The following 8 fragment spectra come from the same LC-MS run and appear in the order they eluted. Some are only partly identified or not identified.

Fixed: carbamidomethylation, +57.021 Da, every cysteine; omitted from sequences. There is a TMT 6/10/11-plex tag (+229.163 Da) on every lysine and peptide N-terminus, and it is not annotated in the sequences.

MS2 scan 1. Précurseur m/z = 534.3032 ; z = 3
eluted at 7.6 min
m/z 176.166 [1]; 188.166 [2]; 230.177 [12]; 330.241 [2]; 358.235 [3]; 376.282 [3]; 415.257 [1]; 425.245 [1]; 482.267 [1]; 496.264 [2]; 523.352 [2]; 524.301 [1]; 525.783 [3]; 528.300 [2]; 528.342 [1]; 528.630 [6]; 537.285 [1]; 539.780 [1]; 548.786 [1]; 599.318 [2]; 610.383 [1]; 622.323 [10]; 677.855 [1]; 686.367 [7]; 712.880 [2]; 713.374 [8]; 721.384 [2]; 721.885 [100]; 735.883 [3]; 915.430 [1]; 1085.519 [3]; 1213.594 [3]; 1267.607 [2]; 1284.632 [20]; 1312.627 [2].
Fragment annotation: no assignments
What it could be: not identified
Measured neutral mass: 1599.888 Da

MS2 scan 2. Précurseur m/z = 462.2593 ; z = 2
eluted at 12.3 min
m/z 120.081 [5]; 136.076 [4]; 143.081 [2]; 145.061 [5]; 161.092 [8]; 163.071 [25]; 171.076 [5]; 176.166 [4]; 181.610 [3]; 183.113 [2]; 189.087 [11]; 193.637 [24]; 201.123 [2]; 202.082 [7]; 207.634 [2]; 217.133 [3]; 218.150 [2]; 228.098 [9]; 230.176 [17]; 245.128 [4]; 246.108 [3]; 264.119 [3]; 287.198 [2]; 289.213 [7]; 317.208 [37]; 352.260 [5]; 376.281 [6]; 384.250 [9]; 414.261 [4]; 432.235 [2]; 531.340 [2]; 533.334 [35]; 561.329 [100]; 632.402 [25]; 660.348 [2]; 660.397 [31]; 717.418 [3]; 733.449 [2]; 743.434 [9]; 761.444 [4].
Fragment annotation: no assignments
What it could be: not identified
Measured neutral mass: 922.504 Da

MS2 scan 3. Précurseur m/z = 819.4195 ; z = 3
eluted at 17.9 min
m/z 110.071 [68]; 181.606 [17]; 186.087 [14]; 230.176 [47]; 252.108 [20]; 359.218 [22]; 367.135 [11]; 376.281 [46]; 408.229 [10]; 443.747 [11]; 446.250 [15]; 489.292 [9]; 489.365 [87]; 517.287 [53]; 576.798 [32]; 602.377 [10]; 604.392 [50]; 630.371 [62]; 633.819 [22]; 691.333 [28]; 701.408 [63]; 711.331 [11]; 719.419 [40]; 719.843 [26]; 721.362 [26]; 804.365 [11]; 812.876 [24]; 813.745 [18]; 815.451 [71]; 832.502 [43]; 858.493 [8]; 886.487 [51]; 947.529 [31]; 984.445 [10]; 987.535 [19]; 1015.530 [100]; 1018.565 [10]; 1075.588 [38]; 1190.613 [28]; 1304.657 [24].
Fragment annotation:
y1 376.281
y3 604.392
y4 719.419
y6 947.529
y4-H2O 701.408
p-NH3^3 813.745
What it could be:
1. TQEMRFATWEEVDLDK | 0.35
2. other | 0.65
Measured neutral mass: 2455.237 Da

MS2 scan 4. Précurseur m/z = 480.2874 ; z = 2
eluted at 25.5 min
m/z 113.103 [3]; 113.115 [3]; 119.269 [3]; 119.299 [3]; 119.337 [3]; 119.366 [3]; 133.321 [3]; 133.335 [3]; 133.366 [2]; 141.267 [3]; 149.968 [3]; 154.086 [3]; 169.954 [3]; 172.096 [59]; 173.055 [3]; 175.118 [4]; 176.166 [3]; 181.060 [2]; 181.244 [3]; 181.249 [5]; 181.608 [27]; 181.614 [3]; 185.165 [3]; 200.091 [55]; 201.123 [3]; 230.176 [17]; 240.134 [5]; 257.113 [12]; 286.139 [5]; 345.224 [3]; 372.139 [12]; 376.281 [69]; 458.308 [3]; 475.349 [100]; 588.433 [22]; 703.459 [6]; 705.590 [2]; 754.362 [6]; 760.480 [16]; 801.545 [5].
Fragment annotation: no assignments
What it could be: unknown
Measured neutral mass: 958.560 Da

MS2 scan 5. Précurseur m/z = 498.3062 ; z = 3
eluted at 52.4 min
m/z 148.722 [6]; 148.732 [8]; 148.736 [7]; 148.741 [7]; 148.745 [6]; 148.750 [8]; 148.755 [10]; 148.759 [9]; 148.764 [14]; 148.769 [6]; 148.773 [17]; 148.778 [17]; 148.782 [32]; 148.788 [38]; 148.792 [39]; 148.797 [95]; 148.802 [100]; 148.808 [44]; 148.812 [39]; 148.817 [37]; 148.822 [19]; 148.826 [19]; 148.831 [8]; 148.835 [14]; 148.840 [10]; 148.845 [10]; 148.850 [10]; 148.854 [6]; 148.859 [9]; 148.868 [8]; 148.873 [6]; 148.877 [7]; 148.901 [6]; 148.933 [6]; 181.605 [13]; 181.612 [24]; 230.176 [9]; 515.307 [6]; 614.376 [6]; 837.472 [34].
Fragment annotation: no assignments
What it could be: no peptide assigned
Measured neutral mass: 1491.897 Da

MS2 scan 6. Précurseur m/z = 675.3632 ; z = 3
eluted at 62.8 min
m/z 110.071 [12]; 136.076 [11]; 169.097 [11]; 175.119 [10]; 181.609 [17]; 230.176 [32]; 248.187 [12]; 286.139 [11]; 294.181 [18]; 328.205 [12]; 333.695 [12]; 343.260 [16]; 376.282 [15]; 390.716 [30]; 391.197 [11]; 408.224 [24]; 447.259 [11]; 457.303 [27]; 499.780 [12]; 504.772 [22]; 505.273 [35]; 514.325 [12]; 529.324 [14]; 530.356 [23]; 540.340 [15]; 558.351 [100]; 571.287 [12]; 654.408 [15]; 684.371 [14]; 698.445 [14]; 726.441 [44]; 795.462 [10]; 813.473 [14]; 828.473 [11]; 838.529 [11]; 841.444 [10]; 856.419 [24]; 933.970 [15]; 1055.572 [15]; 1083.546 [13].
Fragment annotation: no assignments
What it could be: unknown
Measured neutral mass: 2023.068 Da

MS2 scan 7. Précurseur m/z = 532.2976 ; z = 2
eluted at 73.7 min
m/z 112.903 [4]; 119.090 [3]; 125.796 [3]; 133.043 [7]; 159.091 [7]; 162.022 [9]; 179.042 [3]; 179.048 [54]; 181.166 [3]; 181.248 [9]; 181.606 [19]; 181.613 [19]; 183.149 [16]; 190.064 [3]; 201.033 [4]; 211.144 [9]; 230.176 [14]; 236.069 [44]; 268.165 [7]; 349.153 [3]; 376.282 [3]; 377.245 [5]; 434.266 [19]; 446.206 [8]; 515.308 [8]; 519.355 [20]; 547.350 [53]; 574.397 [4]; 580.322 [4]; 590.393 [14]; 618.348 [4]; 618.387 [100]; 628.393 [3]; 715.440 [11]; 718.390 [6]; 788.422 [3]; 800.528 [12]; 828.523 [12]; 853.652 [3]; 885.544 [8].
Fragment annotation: no assignments
What it could be: no reliable match
Measured neutral mass: 1062.581 Da

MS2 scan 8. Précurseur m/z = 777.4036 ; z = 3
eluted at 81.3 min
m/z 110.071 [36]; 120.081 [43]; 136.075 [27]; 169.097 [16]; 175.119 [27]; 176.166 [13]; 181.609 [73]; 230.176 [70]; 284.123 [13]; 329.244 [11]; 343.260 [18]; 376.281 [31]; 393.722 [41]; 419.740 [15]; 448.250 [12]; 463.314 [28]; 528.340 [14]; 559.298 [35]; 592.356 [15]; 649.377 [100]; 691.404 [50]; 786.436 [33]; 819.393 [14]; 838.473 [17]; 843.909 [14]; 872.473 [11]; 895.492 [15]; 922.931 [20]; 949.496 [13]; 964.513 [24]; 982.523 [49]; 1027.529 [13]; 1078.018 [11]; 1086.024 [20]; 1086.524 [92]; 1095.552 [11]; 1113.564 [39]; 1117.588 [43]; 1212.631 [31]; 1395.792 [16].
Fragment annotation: no assignments
What it could be: unassigned
Measured neutral mass: 2329.189 Da

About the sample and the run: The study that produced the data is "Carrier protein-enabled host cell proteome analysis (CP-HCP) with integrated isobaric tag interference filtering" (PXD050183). The specimen is from Escherichia coli. The study tests how a high-abundance recombinant protein (BSA) interferes with quantification of E. coli host cell proteins in TMT-multiplexed carrier-proteome experiments. It compares MS2 and MS3 (SPS with real-time search) acquisition methods and introduces an interference detection channel to flag co-isolation and co-fragmentation. Conditions of this sample: strain: DH5-alpha; material: cell lysate digest; medium: LB broth. Proteins were digested with trypsin. Run on Orbitrap Fusion, fragmented with HCD.